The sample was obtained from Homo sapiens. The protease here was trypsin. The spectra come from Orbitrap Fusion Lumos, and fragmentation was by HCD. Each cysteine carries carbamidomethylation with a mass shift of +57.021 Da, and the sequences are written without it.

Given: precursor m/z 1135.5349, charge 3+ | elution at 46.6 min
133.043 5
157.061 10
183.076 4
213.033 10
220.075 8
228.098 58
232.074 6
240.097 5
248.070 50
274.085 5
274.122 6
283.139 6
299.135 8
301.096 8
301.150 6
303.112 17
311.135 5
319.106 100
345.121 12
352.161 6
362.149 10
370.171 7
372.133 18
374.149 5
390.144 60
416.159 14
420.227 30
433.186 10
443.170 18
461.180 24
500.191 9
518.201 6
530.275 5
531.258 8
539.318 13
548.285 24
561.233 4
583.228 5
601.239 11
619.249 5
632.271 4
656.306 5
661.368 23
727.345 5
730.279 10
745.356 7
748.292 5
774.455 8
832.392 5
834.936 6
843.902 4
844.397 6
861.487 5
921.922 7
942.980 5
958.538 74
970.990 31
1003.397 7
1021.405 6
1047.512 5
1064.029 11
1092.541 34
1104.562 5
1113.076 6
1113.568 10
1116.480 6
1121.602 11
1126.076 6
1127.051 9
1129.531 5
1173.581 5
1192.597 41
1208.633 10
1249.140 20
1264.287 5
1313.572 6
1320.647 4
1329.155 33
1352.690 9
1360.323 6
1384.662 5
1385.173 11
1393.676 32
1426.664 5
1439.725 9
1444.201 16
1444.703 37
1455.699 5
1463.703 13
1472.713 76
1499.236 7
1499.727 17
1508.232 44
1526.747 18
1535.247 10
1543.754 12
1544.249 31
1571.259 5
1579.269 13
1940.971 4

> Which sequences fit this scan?
SCAAAGTECLISGWGNTK[Methyl]SSGSSYPSLLQCLK 0.90

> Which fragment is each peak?
133.043 = C(cam) immonium, 220.075 = a2, 232.074 = int(CA), 248.070 = b2, 274.122 = int(CL), 301.096 = b3-H2O, 301.150 = int(AAGT), 303.112 = int(CAA), 319.106 = b3, 362.149 = a4, 372.133 = b4-H2O, 374.149 = int(CAAA), 390.144 = b4, 420.227 = y3, 433.186 = a5, 443.170 = b5-H2O, 461.180 = b5, 500.191 = b6-H2O, 518.201 = b6, 530.275 = y4-H2O, 531.258 = y4-NH3, 539.318 = int(PSLLQ), 548.285 = y4, 601.239 = b7-H2O, 619.249 = b7, 661.368 = y5, 730.279 = b8-H2O, 748.292 = b8, 774.455 = y6, 834.936 = y15++, 861.487 = y7, 958.538 = y8, 970.990 = y18++, 1003.397 = b10-H2O, 1021.405 = b10, 1064.029 = y19++, 1092.541 = y20++, 1116.480 = b11-H2O, 1121.602 = y9, 1127.051 = y21-H2O++, 1129.531 = precursor-H2O+++, 1192.597 = y22++, 1208.633 = y10, 1249.140 = y23++, 1320.647 = y24-NH3++, 1329.155 = y24++, 1352.690 = y12, 1384.662 = y25-H2O++, 1385.173 = y25-NH3++, 1393.676 = y25++, 1439.725 = y13, 1444.201 = y26++, 1444.703 = y26++ isotope, 1463.703 = y27-H2O++, 1472.713 = y27++, 1499.236 = y28-H2O++, 1499.727 = y28-NH3++, 1508.232 = y28++, 1526.747 = y14, 1535.247 = y29-NH3++, 1543.754 = y29++, 1544.249 = y29++ isotope, 1579.269 = y30++, 1940.971 = y18

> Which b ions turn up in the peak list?
b2, b3, b4, b5, b6, b7, b8 and b10.

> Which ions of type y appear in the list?
y3, y4, y5, y6, y7, y8, y9, y10, y12, y13, y14, y15, y18, y19, y20, y22, y23, y24, y25, y26, y27, y28, y29 and y30.

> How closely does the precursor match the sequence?
The theoretical m/z is 1135.5355, which gives an error of -0.5 ppm.

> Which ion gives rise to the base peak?
The ion at m/z 319.106 is b3, corresponding to the first 3 residues (SCA), charge 1+.